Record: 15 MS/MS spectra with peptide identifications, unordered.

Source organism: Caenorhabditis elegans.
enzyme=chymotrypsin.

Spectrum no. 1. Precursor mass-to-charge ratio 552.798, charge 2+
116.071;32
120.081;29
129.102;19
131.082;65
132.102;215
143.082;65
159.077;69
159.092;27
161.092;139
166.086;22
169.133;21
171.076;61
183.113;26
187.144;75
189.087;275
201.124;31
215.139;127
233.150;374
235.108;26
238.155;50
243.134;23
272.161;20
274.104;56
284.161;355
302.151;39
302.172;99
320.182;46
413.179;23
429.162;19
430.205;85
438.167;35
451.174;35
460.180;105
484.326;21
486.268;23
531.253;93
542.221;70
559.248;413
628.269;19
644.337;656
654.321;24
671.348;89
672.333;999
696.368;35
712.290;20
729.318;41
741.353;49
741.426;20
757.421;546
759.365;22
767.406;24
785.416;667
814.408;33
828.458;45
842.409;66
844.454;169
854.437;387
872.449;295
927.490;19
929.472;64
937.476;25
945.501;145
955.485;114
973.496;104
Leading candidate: SADREIISTL, probability 0.99
Formula: C46H81N13O18
Share of listed intensity explained: 80%
From protein: Hydroxyacid-oxoacid transhydrogenase, mitochondrial (hphd-1, Q9U2M4)
Organism: Caenorhabditis elegans
Matched peaks:
ion	m/z
a2+	131.082
y1+	132.102
b2+	159.077
internal-ST-CO	161.092
internal-ST-H2O	171.076
internal-IS-H2O	183.113
internal-ST	189.087
internal-IS	201.124
y2-H2O+	215.139
y2+	233.150
internal-EI	243.134
b3+	274.104
y3-H2O+	302.172
y3+	320.182
b4-NH3+	413.179
b4+	430.205
a5+	531.253
b5-NH3+	542.221
b5+	559.248
a6+	644.337
b6-H2O+	654.321
b6+	672.333
a7+	757.421
b7-H2O+	767.406
b7+	785.416
a8+	844.454
b8-H2O+	854.437
b8+	872.449
a9+	945.501
b9-H2O+	955.485
b9+	973.496

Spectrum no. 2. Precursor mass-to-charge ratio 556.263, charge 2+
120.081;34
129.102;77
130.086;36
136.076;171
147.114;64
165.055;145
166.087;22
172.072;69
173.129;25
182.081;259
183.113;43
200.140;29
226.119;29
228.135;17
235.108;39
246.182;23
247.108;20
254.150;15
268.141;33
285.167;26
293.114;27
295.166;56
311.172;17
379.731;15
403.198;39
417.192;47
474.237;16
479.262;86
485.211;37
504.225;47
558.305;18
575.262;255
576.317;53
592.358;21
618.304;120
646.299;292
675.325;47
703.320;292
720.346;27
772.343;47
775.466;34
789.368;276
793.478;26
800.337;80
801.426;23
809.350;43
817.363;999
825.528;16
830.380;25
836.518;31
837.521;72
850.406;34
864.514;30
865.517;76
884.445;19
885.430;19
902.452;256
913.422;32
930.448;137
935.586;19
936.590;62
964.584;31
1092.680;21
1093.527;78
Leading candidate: RMESAAGNLY, probability 0.99
Formula: C46H74N14O16S
Share of listed intensity explained: 67%
From protein: Probable pyruvate dehydrogenase E1 component subunit alpha, mitochondrial (pdha-1, P52899)
Organism: Caenorhabditis elegans
Matched peaks:
ion	m/z
imm Y	136.076
internal-GN	172.072
y1+	182.081
internal-NL-CO	200.140
internal-NL	228.135
y2+	295.166
b3+	417.192
b4+	504.225
b5+	575.262
a6+	618.304
b6+	646.299
a7+	675.325
b7+	703.320
a8+	789.368
b8-NH3+	800.337
b8+	817.363
a9+	902.452
b9-NH3+	913.422
b9+	930.448

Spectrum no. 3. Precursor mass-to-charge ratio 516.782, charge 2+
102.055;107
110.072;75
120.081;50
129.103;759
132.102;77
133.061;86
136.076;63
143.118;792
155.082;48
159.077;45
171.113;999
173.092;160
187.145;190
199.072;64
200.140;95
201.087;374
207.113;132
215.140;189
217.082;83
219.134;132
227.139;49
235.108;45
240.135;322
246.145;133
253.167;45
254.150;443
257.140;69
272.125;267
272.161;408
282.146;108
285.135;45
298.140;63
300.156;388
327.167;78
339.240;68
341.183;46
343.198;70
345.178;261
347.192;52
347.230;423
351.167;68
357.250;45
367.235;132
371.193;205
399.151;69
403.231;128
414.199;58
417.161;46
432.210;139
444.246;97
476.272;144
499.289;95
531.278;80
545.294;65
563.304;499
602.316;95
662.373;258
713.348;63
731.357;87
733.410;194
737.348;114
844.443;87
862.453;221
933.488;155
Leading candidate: VAEAVSEKSL, probability 0.99
Formula: C44H77N11O17
Share of listed intensity explained: 62%
From protein: Malic enzyme (men-1, Q9U296)
Organism: Caenorhabditis elegans
Matched peaks:
ion	m/z
imm E	102.055
y1+	132.102
a2+	143.118
b2+	171.113
internal-AE-CO	173.092
internal-SE-H2O	199.072
internal-AE	201.087
internal-SE	217.082
y2+	219.134
internal-AEA	272.125
a3+	272.161
b3-H2O+	282.146
b3+	300.156
internal-SEK-H2O	327.167
a4+	343.198
internal-SEK	345.178
y3+	347.230
b4+	371.193
internal-SEKS	432.210
internal-VSEK	444.246
y4+	476.272
y5-H2O+	545.294
y5+	563.304
y6+	662.373
y7+	733.410
y8-H2O+	844.443
y8+	862.453
y9+	933.488

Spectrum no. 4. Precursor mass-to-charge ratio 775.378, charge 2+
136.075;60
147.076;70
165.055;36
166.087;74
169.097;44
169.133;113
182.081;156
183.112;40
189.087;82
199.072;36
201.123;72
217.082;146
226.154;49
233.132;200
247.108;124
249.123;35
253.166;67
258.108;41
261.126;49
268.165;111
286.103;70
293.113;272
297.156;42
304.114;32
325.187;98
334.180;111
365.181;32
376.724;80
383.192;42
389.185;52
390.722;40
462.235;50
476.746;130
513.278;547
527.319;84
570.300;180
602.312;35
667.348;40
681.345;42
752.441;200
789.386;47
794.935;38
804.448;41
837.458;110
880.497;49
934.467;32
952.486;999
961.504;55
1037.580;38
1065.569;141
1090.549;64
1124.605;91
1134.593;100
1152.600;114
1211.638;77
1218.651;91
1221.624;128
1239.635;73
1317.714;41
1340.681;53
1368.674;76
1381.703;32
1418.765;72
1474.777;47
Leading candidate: IRGADGPLGDLSSEY, probability 0.99
Formula: C66H104N18O25
Share of listed intensity explained: 68%
From protein: Mitochondrial Ribosomal Protein, Small (mrps-22, Q9U3Q0)
Organism: Caenorhabditis elegans
Matched peaks:
ion	m/z
imm Y	136.075
y1+	182.081
internal-LS-H2O	183.112
internal-SE-CO	189.087
internal-SE-H2O	199.072
internal-LS	201.123
internal-SE	217.082
b2-NH3+	253.166
internal-GPL	268.165
internal-SSE-H2O	286.103
y2-H2O+	293.113
internal-SSE	304.114
internal-GPLG	325.187
b7++	334.180
internal-DGPL	383.192
b8++	390.722
b10++	476.746
b5+	513.278
b6+	570.300
b7+	667.348
b9+	837.458
b10-H2O+	934.467
b10+	952.486
a11+	1037.580
b11+	1065.569
a12+	1124.605
b12-H2O+	1134.593
b12+	1152.600
a13+	1211.638
b13-H2O+	1221.624
b13+	1239.635
a14+	1340.681
b14+	1368.674

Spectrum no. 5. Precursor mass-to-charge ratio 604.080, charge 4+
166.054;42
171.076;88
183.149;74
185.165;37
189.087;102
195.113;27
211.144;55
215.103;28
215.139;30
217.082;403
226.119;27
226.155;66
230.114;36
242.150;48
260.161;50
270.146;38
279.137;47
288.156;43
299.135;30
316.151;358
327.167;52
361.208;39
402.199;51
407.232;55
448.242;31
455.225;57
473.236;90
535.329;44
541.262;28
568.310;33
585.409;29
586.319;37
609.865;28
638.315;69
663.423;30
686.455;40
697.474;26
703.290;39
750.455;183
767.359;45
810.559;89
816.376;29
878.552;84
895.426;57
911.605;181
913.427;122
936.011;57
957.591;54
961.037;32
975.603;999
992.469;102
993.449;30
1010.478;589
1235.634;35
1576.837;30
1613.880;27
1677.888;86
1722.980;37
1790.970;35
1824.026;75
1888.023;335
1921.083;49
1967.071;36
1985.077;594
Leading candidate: TDVLPPLTNDEKDPKSKKKLM(ox), probability 0.99
Formula: C105H181N27O35S
Share of listed intensity explained: 68%
Matched peaks:
ion	m/z
y1+	166.054
internal-LP-CO	183.149
a2+	189.087
internal-PP	195.113
internal-LP	211.144
internal-DV	215.103
y2-CH4SO+	215.139
b2+	217.082
internal-PK	226.155
y2+	279.137
a3+	288.156
b3+	316.151
y3+	407.232
y4+	535.329
internal-PLTND	541.262
y10++	609.865
internal-PPLTND	638.315
y5+	663.423
y6-CH4SO+	686.455
internal-PKSKKK	697.474
y6+	750.455
y7+	878.552
y8-CH4SO+	911.605
y8-H2O+	957.591
y8+	975.603
y13+	1576.837
y14-CH4SO+	1613.880
y14+	1677.888
y15+	1790.970
y16-CH4SO+	1824.026
y16+	1888.023
y17-CH4SO+	1921.083
y17-H2O+	1967.071
y17+	1985.077

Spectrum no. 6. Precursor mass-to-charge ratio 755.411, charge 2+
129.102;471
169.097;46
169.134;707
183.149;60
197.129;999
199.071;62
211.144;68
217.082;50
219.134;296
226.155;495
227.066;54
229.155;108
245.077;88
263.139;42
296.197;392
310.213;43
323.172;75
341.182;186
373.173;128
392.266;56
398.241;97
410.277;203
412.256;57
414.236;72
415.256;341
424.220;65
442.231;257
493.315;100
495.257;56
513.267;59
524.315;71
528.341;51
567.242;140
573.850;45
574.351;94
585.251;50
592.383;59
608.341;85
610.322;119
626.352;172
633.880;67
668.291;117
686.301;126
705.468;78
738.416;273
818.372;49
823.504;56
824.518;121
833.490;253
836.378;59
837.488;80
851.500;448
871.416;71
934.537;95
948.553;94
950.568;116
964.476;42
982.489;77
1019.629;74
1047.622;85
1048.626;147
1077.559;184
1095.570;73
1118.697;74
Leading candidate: EDPKDTPAKIPVVT, probability 0.90
Formula: C67H112N16O23
Share of listed intensity explained: 20%
From protein: U1 small nuclear ribonucleoprotein 70 kDa (rnp-7, Q09584)
Organism: Caenorhabditis elegans
Matched peaks:
ion	m/z
a2+	217.082
y2+	219.134
b2-H2O+	227.066
b2+	245.077
y4+	415.256
y5+	528.341
b5-H2O+	567.242
b5+	585.251
b6-H2O+	668.291
b6+	686.301
y8+	824.518
b8-H2O+	836.378
b9-H2O+	964.476
b9+	982.489
b10-H2O+	1077.559
b10+	1095.570

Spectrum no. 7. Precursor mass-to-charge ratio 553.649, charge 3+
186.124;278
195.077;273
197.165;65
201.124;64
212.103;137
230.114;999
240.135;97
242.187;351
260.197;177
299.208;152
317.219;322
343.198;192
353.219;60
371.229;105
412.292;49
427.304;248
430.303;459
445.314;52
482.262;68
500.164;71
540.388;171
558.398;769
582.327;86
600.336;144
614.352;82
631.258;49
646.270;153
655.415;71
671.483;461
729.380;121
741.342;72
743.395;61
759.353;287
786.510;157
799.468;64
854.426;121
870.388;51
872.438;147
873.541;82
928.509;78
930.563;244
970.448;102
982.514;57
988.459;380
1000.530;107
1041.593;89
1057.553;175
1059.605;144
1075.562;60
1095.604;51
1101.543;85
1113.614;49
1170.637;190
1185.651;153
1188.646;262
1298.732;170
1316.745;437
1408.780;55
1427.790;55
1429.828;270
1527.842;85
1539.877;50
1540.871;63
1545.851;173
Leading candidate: TQLKEEGSDIKLGKL, probability 0.99
Formula: C72H127N19O25
Share of listed intensity explained: 72%
From protein: Protein disulfide-isomerase 2 (pdi-2, Q17770)
Organism: Caenorhabditis elegans
Matched peaks:
ion	m/z
internal-GK	186.124
b2-H2O+	212.103
b2+	230.114
y2-H2O+	242.187
y2+	260.197
y3-H2O+	299.208
y3+	317.219
b3+	343.198
internal-LKE-H2O	353.219
internal-LKE	371.229
y4-H2O+	412.292
internal-KLGK	427.304
y4+	430.303
y5+	558.398
b5-H2O+	582.327
b5+	600.336
y6+	671.483
b6+	729.380
y7+	786.510
y8+	873.541
y9+	930.563
b9-H2O+	970.448
b9+	988.459
y10-H2O+	1041.593
y10+	1059.605
b10+	1101.543
y11-H2O+	1170.637
y11+	1188.646
y12-H2O+	1298.732
y12+	1316.745
y13+	1429.828
b14+	1527.842
y14-H2O+	1539.877
y14-NH3+	1540.871

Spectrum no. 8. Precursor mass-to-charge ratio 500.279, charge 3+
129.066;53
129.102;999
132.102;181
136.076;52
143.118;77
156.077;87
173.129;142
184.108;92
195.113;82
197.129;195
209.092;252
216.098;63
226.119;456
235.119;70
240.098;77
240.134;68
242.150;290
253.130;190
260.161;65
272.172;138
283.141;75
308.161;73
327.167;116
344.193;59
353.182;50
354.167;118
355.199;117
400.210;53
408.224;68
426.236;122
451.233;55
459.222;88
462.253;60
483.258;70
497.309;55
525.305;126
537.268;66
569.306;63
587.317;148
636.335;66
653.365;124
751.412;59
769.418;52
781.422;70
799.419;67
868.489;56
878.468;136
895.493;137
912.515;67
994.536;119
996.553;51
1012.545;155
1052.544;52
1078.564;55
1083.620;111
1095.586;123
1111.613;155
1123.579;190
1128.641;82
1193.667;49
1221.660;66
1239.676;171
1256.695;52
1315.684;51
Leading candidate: DKTNKPEKAVQQL, probability 0.99
Formula: C64H111N19O22
Share of listed intensity explained: 40%
From protein: Synaptonemal complex protein 4 (syp-4, Q9N5K3)
Organism: Caenorhabditis elegans
Matched peaks:
ion	m/z
y1+	132.102
b2-H2O+	226.119
y2-H2O+	242.150
y2+	260.161
b3-H2O+	327.167
internal-KTN	344.193
internal-KPE	355.199
internal-PEKA	426.236
b4+	459.222
b8-H2O++	462.253
internal-PEKAV	525.305
b5-H2O+	569.306
b5+	587.317
internal-PEKAVQ	653.365
y8-NH3+	895.493
y8+	912.515
b9-H2O+	994.536
b9+	1012.545
a10+	1083.620
b10+	1111.613
b11-H2O+	1221.660
b11+	1239.676

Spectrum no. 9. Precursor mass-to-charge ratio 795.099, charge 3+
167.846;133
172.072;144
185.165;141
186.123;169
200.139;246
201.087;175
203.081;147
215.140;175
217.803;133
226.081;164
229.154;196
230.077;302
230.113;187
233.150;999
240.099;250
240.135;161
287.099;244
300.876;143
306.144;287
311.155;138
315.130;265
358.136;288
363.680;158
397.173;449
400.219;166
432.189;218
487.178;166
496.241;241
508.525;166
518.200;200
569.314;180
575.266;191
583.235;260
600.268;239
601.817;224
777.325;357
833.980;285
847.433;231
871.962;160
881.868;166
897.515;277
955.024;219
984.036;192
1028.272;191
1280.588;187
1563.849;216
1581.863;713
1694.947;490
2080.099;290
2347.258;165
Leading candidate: NDQEKKIGKIIAENLVDNGATL, probability 0.90
Formula: C102H175N29O36
Share of listed intensity explained: 41%
From protein: Acetyl-CoA hydrolase (acer-1, Q18599)
Organism: Caenorhabditis elegans
Matched peaks:
ion	m/z
y2-H2O+	215.140
b2+	230.077
internal-GAT	230.113
y2+	233.150
internal-DNG	287.099
internal-AEN	315.130
b3+	358.136
b4+	487.178
b10-NH3++	569.314
b16++	897.515
b17++	955.024
b14-H2O+	1563.849
b14+	1581.863
b15+	1694.947
b19+	2080.099

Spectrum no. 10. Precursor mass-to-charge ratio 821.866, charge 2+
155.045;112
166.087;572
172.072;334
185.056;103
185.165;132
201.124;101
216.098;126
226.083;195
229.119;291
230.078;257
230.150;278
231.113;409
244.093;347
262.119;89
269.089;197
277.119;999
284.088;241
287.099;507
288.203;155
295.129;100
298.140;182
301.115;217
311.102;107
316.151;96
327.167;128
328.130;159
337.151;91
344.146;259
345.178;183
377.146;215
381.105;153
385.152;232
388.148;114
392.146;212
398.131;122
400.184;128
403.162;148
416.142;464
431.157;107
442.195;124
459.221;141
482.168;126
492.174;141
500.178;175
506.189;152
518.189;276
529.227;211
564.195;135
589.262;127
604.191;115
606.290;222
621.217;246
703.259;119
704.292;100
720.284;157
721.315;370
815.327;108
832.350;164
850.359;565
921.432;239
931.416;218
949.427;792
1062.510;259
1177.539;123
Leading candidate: TKDNFDEVIN(deam)GNEF, probability 0.95 or TKDNFDEVINGN(deam)EF, probability 0.05
Formula: C71H103N17O28
Share of listed intensity explained: 68%
From protein: Protein disulfide-isomerase 2 (pdi-2, Q17770)
Organism: Caenorhabditis elegans
Matched peaks (first sequence):
ion	m/z
y1+	166.087
internal-GN	172.072
internal-EV-CO	201.124
internal-NE-CO	216.098
internal-NE-H2O	226.083
internal-EV	229.119
internal-DN	230.078
b2+	230.150
internal-NE	244.093
internal-NF	262.119
y2-H2O+	277.119
internal-N(deam)GN	287.099
y2+	295.129
internal-GNE	301.115
b3-H2O+	327.167
internal-DEV	344.146
b3+	345.178
internal-DNF	377.146
y3-NH3+	392.146
internal-IN(deam)GN	400.184
internal-N(deam)GNE	416.142
b4-NH3+	442.195
b4+	459.221
internal-DNFD	492.174
internal-NFDE	506.189
y5-NH3+	564.195
b5+	606.290
b6-NH3+	704.292
b6+	721.315
b7-H2O+	832.350
b7+	850.359
a8+	921.432
b8-H2O+	931.416
b8+	949.427
b9+	1062.510
b10+	1177.539

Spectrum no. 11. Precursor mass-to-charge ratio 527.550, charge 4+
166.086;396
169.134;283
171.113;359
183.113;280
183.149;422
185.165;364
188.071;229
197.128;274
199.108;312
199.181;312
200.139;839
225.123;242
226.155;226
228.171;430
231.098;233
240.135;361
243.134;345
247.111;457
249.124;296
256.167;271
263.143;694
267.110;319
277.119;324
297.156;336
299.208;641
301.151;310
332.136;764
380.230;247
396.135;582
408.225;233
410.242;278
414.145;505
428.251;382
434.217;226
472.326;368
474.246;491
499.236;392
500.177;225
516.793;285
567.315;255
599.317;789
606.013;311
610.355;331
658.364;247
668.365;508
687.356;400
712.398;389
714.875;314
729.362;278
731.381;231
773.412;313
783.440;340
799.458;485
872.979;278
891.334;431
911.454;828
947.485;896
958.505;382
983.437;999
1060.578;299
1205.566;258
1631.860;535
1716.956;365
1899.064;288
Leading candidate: AKVKFEEDIEKEGKIVML via the M+1 peak, probability 0.90
Formula: C95H160N22O29S
Share of listed intensity explained: 22%
From protein: Regulator of chromosome condensation (ran-3, Q18211)
Organism: Caenorhabditis elegans
Matched peaks:
ion	m/z
b2-NH3+	183.113
b2+	200.139
y2+	263.143
b3+	299.208
internal-EGKI	428.251
b8++	474.246
b12-H2O++	714.875
b15++	872.979
b8+	947.485
b9+	1060.578
b14+	1631.860

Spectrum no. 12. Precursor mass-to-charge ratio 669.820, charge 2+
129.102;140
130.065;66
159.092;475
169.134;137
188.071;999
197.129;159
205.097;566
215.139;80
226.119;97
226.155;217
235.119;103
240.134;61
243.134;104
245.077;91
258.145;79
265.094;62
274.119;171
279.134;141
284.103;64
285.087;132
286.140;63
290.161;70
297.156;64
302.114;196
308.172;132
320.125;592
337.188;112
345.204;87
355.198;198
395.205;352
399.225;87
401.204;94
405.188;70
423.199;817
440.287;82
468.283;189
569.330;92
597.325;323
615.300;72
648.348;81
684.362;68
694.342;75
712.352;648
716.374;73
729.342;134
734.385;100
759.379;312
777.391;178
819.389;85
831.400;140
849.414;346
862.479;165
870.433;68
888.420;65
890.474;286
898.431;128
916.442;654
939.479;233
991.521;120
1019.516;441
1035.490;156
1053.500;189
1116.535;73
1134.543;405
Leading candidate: DGIHPKELEDW, probability 0.99
Formula: C60H87N15O20
Share of listed intensity explained: 67%
From protein: Glutamate dehydrogenase (gdh-1, Q23621)
Organism: Caenorhabditis elegans
Matched peaks:
ion	m/z
imm W	159.092
y1+	205.097
internal-EL-CO	215.139
internal-PK	226.155
internal-HP	235.119
internal-EL	243.134
internal-ED	245.077
a3+	258.145
b3+	286.140
y2-H2O+	302.114
internal-GIH	308.172
y2+	320.125
internal-PKE-H2O	337.188
internal-PKE	355.198
a4+	395.205
b4-H2O+	405.188
b4+	423.199
internal-PKEL	468.283
internal-PKELE	597.325
b6+	648.348
internal-PKELED	712.352
b7-H2O+	759.379
b7+	777.391
y6+	819.389
a8+	862.479
b8+	890.474
y7-H2O+	898.431
y7+	916.442
a9+	991.521
b9+	1019.516
y8-H2O+	1035.490
y8+	1053.500
b10-H2O+	1116.535
b10+	1134.543

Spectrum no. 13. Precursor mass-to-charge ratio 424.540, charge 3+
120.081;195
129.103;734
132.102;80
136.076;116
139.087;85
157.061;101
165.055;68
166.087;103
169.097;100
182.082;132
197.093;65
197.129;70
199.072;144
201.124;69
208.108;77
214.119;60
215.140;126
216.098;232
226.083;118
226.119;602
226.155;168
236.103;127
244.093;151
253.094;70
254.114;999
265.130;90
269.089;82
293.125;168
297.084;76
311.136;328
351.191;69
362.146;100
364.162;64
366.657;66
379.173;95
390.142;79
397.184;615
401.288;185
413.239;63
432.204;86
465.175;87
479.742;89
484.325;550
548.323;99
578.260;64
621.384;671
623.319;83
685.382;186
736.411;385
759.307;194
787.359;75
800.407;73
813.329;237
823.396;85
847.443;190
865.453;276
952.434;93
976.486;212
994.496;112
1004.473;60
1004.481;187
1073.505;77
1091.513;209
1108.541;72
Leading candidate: VNEEDHM(ox)RII, probability 0.90
Formula: C52H86N16O19S
Share of listed intensity explained: 25%
Matched peaks:
ion	m/z
y1+	132.102
b2-NH3+	197.093
b2+	214.119
y3+	401.288
y4-CH4SO+	484.325
y4+	548.323
y9-NH3++	578.260
y5-CH4SO+	621.384
y5+	685.382
y6-CH4SO+	736.411
y6+	800.407
y7-CH4SO+	865.453
y8-CH4SO+	994.496
y9-CH4SO+	1108.541

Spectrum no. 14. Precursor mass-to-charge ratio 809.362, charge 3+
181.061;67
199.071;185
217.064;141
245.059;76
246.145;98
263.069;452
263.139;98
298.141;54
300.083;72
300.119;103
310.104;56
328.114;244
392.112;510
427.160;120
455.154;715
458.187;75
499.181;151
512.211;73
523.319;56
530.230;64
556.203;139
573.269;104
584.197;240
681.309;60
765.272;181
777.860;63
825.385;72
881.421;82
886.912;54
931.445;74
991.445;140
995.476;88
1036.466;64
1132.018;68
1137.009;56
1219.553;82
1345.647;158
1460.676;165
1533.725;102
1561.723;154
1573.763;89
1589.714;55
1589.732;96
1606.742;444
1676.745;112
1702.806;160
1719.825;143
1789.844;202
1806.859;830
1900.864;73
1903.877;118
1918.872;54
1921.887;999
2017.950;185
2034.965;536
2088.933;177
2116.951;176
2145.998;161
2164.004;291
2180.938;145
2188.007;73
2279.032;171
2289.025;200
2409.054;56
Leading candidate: M(ox)DEIDSIGSSRVEGSRGGDSEVQ, probability 0.90
Formula: C94H156N30O43S
Share of listed intensity explained: 57%
From protein: AAA+ ATPase domain-containing protein (CELE_F56F11.4, Q8MXF1)
Organism: Caenorhabditis elegans
Matched peaks:
ion	m/z
b2-CH4SO+	199.071
b2-H2O+	245.059
y2+	246.145
b2+	263.069
b3-CH4SO+	328.114
b3+	392.112
y10+	991.445
y12+	1219.553
y16-NH3+	1589.714
y16+	1606.742
y17-NH3+	1702.806
y17+	1719.825
y18-NH3+	1789.844
y18+	1806.859
b19-CH4SO+	1900.864
y19-H2O+	1903.877
y19+	1921.887
y20-NH3+	2017.950
y20+	2034.965
y21-H2O+	2145.998
y21+	2164.004
b21+	2180.938
y22+	2279.032

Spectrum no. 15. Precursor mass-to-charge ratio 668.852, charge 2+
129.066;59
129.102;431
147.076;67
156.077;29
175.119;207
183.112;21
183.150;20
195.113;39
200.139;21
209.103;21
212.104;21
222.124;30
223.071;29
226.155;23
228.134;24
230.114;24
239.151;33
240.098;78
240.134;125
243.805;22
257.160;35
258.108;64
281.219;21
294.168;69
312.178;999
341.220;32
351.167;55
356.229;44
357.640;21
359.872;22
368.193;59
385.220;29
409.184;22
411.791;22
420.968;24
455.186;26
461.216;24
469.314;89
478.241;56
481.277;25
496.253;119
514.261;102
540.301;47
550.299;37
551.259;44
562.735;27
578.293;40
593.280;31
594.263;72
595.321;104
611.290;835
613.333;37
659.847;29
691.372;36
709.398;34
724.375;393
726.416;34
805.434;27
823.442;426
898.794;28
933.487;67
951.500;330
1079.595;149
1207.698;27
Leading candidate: EQKQVIPSDHR, probability 0.99
Formula: C56H93N19O19
Share of listed intensity explained: 75%
From protein: Multifunctional fusion protein (alh-6, G5EC31)
Organism: Caenorhabditis elegans
Matched peaks:
ion	m/z
y1+	175.119
internal-QV-CO	200.139
internal-QV	228.134
a2+	230.114
b2-H2O+	240.098
internal-QK	257.160
b2+	258.108
y2-H2O+	294.168
y2+	312.178
internal-QVI	341.220
internal-KQV	356.229
b3-H2O+	368.193
internal-QKQ	385.220
internal-KQVI	469.314
b4-H2O+	496.253
b4+	514.261
y9++	540.301
y5-H2O+	593.280
y5-NH3+	594.263
b5-H2O+	595.321
y5+	611.290
b5+	613.333
prec-H2O++	659.847
y6+	724.375
b6+	726.416
y7-H2O+	805.434
y7+	823.442
y8-H2O+	933.487
y8+	951.500
y9+	1079.595